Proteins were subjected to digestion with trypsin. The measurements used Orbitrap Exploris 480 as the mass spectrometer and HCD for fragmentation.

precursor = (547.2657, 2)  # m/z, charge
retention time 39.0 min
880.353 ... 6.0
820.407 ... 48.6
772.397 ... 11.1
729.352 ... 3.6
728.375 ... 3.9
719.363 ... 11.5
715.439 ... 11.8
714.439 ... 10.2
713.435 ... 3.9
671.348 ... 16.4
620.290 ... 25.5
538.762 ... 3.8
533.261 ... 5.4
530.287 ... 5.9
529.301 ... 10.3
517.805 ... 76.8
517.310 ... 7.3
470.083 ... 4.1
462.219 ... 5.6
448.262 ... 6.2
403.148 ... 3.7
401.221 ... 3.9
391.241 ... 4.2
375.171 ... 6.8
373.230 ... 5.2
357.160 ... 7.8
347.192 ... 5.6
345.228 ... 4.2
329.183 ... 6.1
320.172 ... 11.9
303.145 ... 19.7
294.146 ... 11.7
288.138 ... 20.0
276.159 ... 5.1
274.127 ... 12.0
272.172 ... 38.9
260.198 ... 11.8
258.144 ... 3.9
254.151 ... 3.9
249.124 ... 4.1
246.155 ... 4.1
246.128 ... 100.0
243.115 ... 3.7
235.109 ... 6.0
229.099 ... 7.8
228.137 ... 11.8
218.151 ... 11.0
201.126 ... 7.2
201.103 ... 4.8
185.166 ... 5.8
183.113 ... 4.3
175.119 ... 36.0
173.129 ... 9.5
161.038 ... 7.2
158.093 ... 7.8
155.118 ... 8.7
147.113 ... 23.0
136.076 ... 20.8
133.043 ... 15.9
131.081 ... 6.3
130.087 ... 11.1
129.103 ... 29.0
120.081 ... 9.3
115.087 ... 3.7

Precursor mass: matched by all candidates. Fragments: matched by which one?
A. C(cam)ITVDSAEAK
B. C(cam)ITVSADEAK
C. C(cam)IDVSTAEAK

Option B.

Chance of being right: 99%
Labelled peaks: 129.103 (y1-H2O+); 130.087 (y1-NH3+); 133.043 (a1+); 147.113 (y1+); 201.126 (y2-NH3+); 218.151 (y2+); 246.128 (a2+); 258.144 (int. VSA); 274.127 (b2+); 329.183 (y3-H2O+); 347.192 (y3+); 357.160 (b3-H2O+); 375.171 (b3+); 403.148 (int. SADE); 462.219 (y4+); 533.261 (y5+); 620.290 (y6+); 719.363 (y7+); 820.407 (y8+)